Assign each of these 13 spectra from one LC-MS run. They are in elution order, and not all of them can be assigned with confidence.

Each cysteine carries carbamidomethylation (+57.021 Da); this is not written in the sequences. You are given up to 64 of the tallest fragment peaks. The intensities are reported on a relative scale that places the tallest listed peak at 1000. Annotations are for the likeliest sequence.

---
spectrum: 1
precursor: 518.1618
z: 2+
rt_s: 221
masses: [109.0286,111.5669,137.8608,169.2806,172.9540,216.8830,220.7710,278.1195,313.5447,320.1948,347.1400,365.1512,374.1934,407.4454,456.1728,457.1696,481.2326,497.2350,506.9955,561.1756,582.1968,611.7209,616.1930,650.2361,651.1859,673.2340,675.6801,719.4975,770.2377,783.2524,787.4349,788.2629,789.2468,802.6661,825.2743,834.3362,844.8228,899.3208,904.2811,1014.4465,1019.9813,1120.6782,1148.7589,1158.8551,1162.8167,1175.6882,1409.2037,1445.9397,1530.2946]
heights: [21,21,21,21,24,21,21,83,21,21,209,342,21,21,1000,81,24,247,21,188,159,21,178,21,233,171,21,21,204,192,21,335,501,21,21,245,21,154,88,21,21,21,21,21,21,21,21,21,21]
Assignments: nothing assigned
Shortlist: none found

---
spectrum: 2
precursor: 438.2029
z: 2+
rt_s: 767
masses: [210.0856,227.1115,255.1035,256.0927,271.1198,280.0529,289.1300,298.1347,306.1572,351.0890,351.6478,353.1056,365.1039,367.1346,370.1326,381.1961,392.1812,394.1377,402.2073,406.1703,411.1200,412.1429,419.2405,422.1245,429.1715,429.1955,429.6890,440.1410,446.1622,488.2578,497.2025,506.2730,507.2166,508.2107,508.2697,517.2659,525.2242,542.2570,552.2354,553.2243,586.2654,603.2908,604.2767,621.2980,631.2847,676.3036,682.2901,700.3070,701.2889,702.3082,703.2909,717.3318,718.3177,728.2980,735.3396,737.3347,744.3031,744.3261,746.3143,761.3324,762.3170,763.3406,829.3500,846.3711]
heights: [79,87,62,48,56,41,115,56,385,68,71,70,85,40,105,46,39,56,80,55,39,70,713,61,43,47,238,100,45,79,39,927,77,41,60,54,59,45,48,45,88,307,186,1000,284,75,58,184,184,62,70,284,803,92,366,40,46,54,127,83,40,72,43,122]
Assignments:
306.1572: y2
419.2405: y3
506.2730: y4
621.2980: y5
735.3396: y6
255.1035: b3
370.1326: b4
701.2889: b7
289.1300: y2-NH3
488.2578: y4-H2O
603.2908: y5-H2O
604.2767: y5-NH3
717.3318: y6-H2O
718.3177: y6-NH3
353.1056: b4-NH3
440.1410: b5-NH3
552.2354: b6-H2O
553.2243: b6-NH3
227.1115: a3
429.1955: precursor-H2O^2
429.6890: precursor-NH3^2
Shortlist:
1) GT[Dehydrated]NDSLMR, probable
Residues whose order the peaks leave open: G1-T2

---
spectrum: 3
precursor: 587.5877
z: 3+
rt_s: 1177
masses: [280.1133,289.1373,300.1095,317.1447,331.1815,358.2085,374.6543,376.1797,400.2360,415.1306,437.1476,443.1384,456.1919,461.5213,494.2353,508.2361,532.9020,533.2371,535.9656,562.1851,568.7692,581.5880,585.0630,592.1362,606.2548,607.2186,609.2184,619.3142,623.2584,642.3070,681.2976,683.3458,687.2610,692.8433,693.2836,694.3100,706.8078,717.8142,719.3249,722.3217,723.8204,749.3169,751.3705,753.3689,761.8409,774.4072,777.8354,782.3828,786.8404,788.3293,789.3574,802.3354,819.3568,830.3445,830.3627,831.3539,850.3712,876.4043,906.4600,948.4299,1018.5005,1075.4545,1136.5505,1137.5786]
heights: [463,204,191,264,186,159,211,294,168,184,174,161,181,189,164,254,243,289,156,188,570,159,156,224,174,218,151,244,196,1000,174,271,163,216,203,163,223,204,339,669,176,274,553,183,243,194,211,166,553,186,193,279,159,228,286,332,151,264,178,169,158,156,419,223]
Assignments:
751.3705: y7
376.1797: y7^2
1136.5505: y10
568.7692: y10^2
642.3070: y11^2
722.3217: y12^2
786.8404: y13^2
830.3627: y14^2
777.8354: y13-H2O^2
607.2186: b5-H2O
581.5880: precursor-H2O^3
437.1476: int ECF
Shortlist:
1) TSECFPCKPGTYADK, probable
Residues whose order the peaks leave open: P6-K8, P9-K15

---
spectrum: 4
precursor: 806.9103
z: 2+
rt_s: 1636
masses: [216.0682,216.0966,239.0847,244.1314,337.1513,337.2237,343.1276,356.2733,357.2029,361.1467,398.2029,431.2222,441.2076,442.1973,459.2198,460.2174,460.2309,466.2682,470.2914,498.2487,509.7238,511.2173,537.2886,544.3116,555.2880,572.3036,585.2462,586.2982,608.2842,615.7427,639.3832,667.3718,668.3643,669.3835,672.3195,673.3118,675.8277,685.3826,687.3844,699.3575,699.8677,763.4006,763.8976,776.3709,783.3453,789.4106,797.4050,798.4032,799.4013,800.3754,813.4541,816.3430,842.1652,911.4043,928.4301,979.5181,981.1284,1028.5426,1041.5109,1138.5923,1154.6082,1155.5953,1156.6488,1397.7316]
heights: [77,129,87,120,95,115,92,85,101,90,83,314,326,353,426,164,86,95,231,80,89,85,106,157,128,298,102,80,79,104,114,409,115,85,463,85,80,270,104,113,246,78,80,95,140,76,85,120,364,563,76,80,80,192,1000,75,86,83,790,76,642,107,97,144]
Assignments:
498.2487: y4
672.3195: y6
800.3754: y7
928.4301: y8
1041.5109: y9
1154.6082: y10
1397.7316: y13
699.3575: y13^2
763.4006: y14^2
216.0966: b2
459.2198: b5
572.3036: b6
685.3826: b7
813.4541: b8
1028.5426: b10
783.3453: y7-NH3
911.4043: y8-NH3
343.1276: b4-NH3
441.2076: b5-H2O
442.1973: b5-NH3
555.2880: b6-NH3
667.3718: b7-H2O
668.3643: b7-NH3
431.2222: a5
544.3116: a6
798.4032: precursor-NH3^2
244.1314: int SGV
763.8976: y14^2 M+1
Shortlist:
1) SQSGVLIQQSSSYTK, confident
Residues whose order the peaks leave open: S3-V5, S12-K15

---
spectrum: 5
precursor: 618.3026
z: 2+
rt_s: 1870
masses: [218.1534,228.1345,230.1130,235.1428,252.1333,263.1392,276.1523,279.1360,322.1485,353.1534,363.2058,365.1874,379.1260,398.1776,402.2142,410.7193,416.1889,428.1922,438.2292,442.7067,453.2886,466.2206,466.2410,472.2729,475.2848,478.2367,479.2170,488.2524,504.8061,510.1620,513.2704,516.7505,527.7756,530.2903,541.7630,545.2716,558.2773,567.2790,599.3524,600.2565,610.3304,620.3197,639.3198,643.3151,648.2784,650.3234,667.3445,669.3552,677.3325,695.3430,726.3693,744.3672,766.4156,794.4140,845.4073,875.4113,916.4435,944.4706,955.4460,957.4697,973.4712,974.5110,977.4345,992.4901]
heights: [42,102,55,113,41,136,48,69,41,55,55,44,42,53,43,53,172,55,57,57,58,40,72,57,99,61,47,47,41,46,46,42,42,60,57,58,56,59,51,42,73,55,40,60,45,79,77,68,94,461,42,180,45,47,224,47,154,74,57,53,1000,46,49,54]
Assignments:
279.1360: y2
416.1889: y3
643.3151: y5
744.3672: y6
845.4073: y7
916.4435: y8
973.4712: y9
263.1392: b2
957.4697: b9
527.7756: b10^2
398.1776: y3-H2O
726.3693: y6-H2O
955.4460: y9-H2O
478.2367: y9-H2O^2
235.1428: a2
228.1345: int NI
230.1130: int GAT
466.2410: int TNIH
Shortlist:
1) YVGATTNIHPY, confident
Residues whose order the peaks leave open: Y1-V2, N7-I8

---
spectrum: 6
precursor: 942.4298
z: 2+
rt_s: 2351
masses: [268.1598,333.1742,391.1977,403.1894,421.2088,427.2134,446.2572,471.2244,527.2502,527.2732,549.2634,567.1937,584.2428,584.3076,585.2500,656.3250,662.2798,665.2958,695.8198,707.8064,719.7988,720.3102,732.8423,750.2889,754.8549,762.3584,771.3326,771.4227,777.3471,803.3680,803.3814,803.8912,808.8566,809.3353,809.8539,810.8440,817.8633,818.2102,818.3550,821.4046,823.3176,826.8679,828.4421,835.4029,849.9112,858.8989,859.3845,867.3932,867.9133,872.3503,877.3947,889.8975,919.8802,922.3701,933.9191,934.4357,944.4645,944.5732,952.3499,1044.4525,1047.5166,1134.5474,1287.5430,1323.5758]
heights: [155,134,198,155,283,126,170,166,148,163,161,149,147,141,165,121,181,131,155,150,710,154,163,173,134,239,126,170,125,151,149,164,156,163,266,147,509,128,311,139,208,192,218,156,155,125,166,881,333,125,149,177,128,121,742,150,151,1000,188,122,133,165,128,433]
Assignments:
333.1742: y3
446.2572: y4
771.4227: y7
828.4421: y8
1323.5758: b12
662.2798: b12^2
719.7988: b13^2
826.8679: b15^2
750.2889: b6-NH3
952.3499: b8-NH3
817.8633: b15-H2O^2
818.3550: b15-NH3^2
867.3932: b16-H2O^2
933.9191: precursor-NH3^2
Shortlist:
1) QHMQNQSDSGPIDLTVN, possible

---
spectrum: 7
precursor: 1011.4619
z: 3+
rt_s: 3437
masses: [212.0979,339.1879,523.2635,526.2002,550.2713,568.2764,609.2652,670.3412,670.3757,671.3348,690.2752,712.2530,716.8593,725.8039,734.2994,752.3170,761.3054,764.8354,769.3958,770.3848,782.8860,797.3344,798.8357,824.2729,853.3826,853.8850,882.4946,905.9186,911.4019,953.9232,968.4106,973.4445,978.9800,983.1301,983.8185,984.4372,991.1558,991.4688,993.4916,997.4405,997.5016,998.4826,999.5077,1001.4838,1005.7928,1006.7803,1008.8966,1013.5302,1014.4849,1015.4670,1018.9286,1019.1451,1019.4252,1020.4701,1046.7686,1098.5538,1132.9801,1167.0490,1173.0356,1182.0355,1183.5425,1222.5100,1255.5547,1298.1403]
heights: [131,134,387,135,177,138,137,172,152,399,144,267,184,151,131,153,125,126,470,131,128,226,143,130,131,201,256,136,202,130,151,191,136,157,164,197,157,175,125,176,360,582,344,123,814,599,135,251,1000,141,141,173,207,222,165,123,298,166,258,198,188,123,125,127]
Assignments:
523.2635: y4
670.3412: y5
769.3958: y6
882.4946: y7
997.5016: y8
1098.5538: y9
526.2002: b4
712.2530: b6
690.2752: b13^2
725.8039: b14^2
761.3054: b15^2
853.3826: b17^2
1182.0355: b23^2
1255.5547: b24^2
782.8860: y14-H2O^2
824.2729: b7-NH3
752.3170: b15-H2O^2
1173.0356: b23-H2O^2
1005.7928: precursor-NH3^3
853.8850: b17^2 M+1
Shortlist:
1) M[Oxidation]TNYGEEGTHVGSAAALDNTDLVFGQYR, probable
Residues whose order the peaks leave open: M1-Y4, G5-E6, E7-S13, A16-L17, D18-N19, G25-R28

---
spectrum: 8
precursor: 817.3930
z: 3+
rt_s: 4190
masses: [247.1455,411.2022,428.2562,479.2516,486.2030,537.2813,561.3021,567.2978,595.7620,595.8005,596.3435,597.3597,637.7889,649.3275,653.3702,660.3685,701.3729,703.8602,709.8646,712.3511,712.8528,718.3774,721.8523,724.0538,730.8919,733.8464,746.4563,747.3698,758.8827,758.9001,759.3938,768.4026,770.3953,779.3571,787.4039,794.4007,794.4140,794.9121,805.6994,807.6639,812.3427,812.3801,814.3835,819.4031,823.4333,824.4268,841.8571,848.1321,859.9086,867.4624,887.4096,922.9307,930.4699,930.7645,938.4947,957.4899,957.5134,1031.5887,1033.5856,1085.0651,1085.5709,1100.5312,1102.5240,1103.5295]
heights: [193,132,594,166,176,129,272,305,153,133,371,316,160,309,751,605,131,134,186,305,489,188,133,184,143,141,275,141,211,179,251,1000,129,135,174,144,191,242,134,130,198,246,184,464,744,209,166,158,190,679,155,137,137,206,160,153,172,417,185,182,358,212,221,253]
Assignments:
561.3021: y5
660.3685: y6
823.4333: y7
1100.5312: y9
1102.5240: y20^2
247.1455: b2
814.3835: b15^2
428.2562: y4-H2O
887.4096: b16-NH3^2
Shortlist:
1) FVDGLMIHSGD[Dehydrated]PVNYYVDTAVR, unlikely
2) FVD[Dehydrated]GLMIHSGDPVNYYVDTAVR, unlikely
3) FVDGLMIHS[Dehydrated]GDPVNYYVDTAVR, unlikely
The site of the modification is ambiguous.

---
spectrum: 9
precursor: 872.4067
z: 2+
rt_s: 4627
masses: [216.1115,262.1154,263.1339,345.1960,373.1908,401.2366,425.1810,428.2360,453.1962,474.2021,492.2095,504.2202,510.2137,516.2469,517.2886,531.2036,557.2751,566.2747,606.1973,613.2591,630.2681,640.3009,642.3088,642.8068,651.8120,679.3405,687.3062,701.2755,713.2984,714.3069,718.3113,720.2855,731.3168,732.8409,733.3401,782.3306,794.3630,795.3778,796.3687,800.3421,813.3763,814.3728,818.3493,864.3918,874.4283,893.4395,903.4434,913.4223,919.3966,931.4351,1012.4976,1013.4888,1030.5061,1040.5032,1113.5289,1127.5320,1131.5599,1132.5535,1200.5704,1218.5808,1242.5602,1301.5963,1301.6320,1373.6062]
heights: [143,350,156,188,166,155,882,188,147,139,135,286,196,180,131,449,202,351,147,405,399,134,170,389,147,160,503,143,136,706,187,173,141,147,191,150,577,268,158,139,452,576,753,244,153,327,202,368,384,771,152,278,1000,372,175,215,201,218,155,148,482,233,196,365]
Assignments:
262.1154: y2
425.1810: y3
613.2591: y5
714.3069: y6
813.3763: y7
401.2366: b4
818.3493: b7
931.4351: b8
1030.5061: b9
1131.5599: b10
1218.5808: b11
800.3421: b7-H2O
913.4223: b8-H2O
1012.4976: b9-H2O
1113.5289: b10-H2O
1200.5704: b11-H2O
1301.6320: b12-H2O
903.4434: a8
373.1908: int CIV
453.1962: int TSTY
531.2036: int PCCI
630.2681: int PCCIV
731.3168: int PCCIVT
1132.5535: b10 M+1
Shortlist:
1) LVTSPCCIVTSTYGW, confident
Residues whose order the peaks leave open: L1-S4, P5-C7, G14-W15

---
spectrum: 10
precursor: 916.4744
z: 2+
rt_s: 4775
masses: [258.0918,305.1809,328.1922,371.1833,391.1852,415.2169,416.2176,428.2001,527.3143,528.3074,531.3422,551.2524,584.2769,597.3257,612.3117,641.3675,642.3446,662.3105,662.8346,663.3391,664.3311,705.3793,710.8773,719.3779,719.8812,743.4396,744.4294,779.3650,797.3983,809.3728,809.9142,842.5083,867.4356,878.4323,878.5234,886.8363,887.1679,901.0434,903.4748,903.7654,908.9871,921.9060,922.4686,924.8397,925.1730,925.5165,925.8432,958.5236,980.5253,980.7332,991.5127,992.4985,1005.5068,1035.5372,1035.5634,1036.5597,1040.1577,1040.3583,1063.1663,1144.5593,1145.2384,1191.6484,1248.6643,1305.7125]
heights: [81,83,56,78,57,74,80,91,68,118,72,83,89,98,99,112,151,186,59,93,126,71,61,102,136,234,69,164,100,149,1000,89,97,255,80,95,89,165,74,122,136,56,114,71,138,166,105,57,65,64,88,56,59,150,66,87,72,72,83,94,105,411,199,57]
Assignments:
662.3105: y5
809.3728: y6
922.4686: y7
1035.5634: y8
1191.6484: y10
1248.6643: y11
809.9142: y14^2
584.2769: b5
797.3983: b8
428.2001: int PCIG
Shortlist:
1) VNPCIGGVILFHETLY, probable
Residues whose order the peaks leave open: V1-N2, P3-I5, G7-V8, H12-Y16

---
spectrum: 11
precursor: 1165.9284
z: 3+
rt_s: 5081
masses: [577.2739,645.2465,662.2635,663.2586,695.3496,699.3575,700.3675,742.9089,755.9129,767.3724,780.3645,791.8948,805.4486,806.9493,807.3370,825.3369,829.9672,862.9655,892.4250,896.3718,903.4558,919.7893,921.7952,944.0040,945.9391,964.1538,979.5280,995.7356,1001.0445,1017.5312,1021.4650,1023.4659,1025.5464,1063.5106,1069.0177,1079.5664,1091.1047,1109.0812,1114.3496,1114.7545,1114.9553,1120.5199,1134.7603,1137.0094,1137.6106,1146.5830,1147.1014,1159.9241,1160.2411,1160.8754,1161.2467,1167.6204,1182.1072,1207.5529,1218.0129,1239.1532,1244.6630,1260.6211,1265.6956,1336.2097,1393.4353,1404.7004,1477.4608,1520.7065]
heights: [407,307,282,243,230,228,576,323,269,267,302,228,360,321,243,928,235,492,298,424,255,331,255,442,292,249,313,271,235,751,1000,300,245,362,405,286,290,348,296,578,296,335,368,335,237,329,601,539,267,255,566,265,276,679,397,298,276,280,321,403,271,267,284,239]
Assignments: nothing assigned
Shortlist: not identified

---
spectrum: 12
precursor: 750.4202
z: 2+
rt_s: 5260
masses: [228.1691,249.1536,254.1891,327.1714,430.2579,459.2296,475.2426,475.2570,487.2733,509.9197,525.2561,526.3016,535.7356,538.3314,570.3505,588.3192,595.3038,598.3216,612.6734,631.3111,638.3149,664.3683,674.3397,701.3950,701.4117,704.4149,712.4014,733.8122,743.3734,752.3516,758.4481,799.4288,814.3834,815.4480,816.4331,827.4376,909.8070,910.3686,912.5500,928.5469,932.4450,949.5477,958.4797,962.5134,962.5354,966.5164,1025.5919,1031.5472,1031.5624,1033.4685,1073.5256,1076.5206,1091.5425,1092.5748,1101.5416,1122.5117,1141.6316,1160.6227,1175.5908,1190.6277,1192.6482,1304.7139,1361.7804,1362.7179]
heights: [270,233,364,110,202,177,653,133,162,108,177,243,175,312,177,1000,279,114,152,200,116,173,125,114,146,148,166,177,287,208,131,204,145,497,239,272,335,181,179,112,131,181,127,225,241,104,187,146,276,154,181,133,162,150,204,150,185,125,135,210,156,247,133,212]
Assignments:
475.2426: y3
588.3192: y4
701.4117: y5
815.4480: y6
962.5134: y7
1091.5425: y8
1190.6277: y9
538.3314: b5
799.4288: b7
1025.5919: b9
1073.5256: y8-H2O
Shortlist:
1) [Delta:H(2)C(2)]-LGLVEFNILWNR, likely

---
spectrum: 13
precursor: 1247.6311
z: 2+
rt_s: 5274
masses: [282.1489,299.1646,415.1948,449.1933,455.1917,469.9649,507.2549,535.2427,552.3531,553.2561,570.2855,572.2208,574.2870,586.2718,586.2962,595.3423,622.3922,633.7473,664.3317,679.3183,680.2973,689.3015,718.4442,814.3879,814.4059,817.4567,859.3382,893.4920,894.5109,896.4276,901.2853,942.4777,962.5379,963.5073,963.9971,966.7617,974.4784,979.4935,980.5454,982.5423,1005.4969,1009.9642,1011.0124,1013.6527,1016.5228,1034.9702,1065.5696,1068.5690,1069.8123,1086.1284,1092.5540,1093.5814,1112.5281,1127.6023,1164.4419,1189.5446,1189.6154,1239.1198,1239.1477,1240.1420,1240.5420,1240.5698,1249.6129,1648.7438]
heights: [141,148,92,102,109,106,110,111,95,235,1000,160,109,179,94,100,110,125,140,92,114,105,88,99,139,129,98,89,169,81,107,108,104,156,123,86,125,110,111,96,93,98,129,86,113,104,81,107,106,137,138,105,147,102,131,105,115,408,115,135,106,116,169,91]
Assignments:
586.2962: y4
814.4059: y6
1127.6023: y9
570.2855: b6
893.4920: b9
980.5454: b10
282.1489: b3-NH3
553.2561: b6-NH3
962.5379: b10-H2O
963.5073: b10-NH3
1092.5540: b11-NH3
1239.1198: precursor-NH3^2
Shortlist:
1) QGLN[Deamidated]GVPILSEEELSLLDEFYK, unlikely

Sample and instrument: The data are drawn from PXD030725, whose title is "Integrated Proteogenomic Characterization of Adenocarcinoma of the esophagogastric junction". Biological source: Homo sapiens. Sample conditions: material: esophagogastric junction tissue. The enzyme used for digestion was trypsin. Which instrument? autoflex.